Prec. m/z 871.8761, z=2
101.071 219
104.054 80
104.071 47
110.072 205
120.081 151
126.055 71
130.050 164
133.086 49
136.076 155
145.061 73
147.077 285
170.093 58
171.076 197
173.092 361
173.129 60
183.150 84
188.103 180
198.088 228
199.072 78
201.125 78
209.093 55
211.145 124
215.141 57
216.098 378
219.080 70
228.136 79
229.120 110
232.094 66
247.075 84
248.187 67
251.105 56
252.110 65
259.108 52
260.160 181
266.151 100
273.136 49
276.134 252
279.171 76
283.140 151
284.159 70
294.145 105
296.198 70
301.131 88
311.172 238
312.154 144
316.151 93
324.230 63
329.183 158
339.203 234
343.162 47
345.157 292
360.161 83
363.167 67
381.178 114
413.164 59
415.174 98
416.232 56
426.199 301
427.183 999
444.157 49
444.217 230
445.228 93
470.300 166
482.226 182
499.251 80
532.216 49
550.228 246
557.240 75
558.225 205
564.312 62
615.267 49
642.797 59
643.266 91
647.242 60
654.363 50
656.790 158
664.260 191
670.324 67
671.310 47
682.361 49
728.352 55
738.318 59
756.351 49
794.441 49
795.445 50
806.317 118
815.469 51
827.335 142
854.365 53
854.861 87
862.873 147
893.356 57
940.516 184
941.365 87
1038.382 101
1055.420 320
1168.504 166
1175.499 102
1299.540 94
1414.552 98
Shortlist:
1. QSIDMINNYNHYSGS, 99%
PTMs: none; Theoretical neutral mass: 1741.7366 Da; Precursor mass error: +0.6 ppm; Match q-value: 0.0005; Precursor neutral mass: 1741.738 Da; Specificity: one end was not made by the enzyme; Order not fixed by the main ion series: Q1-S2, Y12-S15
Identified fragments: {"413.164": "y(4)", "550.228": "y(5)", "664.260": "y(6)", "827.335": "y(7)", "941.365": "y(8)", "1055.420": "y(9)", "1168.504": "y(10)", "1299.540": "y(11)", "1414.552": "y(12)", "216.098": "b(2)", "329.183": "b(3)", "444.217": "b(4)", "145.061": "y(2)-18", "232.094": "y(3)-18", "532.216": "y(5)-18", "647.242": "y(6)-17", "1038.382": "y(9)-17", "198.088": "b(2)-18", "199.072": "b(2)-17", "311.172": "b(3)-18", "312.154": "b(3)-17", "426.199": "b(4)-18", "427.183": "b(4)-17", "557.240": "b(5)-18", "558.225": "b(5)-17", "670.324": "b(6)-18", "671.310": "b(6)-17", "1175.499": "b(10)-18", "656.790": "b(11)-18^2+", "738.318": "b(12)-18^2+", "101.071": "a(1)", "188.103": "a(2)", "862.873": "prec-18^2+", "173.129": "int(SI-28)", "201.125": "int(SI)", "219.080": "int(DM-28)", "228.136": "int(IN)", "229.120": "int(ID)", "247.075": "int(DM)", "251.105": "int(YS)", "252.110": "int(NH)", "273.136": "int(HY-28)", "301.131": "int(HY)", "316.151": "int(SID)", "360.161": "int(IDM)", "415.174": "int(YNH)", "104.054": "Imm-M", "110.072": "Imm-H", "136.076": "Imm-Y"}

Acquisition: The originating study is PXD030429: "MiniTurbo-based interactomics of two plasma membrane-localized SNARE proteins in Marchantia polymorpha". Organism(s): Marchantia polymorpha. Digestion of the proteins employed trypsin. Spectra were recorded on Q Exactive using HCD fragmentation.